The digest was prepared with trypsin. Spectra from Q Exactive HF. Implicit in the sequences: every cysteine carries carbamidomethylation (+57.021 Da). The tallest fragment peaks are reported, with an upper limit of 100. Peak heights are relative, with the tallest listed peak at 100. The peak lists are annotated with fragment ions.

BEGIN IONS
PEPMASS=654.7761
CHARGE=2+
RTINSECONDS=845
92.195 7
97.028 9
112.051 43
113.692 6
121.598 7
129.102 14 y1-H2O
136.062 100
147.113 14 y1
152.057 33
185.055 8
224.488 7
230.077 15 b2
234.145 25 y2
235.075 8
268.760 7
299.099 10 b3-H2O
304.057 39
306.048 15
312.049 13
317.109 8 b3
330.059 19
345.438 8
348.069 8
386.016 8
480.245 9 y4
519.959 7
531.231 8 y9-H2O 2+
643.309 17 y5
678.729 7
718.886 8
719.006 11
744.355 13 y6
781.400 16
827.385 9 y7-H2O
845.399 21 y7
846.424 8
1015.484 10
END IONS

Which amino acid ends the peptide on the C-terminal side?
The residue is lysine (K).

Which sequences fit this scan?
- DNSM(ox)TTYM(ox)VSK, near certain

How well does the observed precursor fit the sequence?
The calculated value is m/z 654.7760, and the resulting error is +0.2 ppm.

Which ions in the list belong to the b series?
b2 and b3.